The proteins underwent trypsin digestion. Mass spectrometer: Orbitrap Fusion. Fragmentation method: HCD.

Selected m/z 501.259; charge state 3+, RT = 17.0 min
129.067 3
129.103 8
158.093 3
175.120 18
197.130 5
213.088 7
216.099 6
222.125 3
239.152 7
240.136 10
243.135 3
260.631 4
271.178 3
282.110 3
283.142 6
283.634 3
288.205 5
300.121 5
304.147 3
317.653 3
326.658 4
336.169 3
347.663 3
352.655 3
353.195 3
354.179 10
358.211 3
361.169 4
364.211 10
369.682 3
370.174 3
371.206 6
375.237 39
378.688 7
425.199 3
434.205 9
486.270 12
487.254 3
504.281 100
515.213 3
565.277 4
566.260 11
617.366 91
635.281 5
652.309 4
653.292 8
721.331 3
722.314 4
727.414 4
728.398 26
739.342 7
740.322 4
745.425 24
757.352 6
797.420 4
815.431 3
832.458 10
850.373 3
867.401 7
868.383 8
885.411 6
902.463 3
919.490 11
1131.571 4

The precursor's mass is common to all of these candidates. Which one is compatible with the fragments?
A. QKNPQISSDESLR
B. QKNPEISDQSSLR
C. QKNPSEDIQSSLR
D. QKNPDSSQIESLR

D.

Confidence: 99%
Labelled peaks:
175.120 y1
288.205 y2
375.237 y3
504.281 y4
617.366 y5
745.425 y6
832.458 y7
919.490 y8
1131.571 y10
371.206 b3
757.352 b7
885.411 b8
158.093 y1-NH3
271.178 y2-NH3
358.211 y3-NH3
486.270 y4-H2O
487.254 y4-NH3
727.414 y6-H2O
728.398 y6-NH3
364.211 y6-H2O 2+
815.431 y7-NH3
902.463 y8-NH3
239.152 b2-H2O
240.136 b2-NH3
353.195 b3-H2O
354.179 b3-NH3
565.277 b5-H2O
566.260 b5-NH3
283.142 b5-H2O 2+
283.634 b5-NH3 2+
652.309 b6-H2O
653.292 b6-NH3
326.658 b6-H2O 2+
739.342 b7-H2O
740.322 b7-NH3
370.174 b7-H2O 2+
867.401 b8-H2O
868.383 b8-NH3
434.205 b8-H2O 2+
213.088 internal PD
216.099 internal SQ
243.135 internal IE
282.110 internal PDS-H2O
300.121 internal PDS
515.213 internal PDSSQ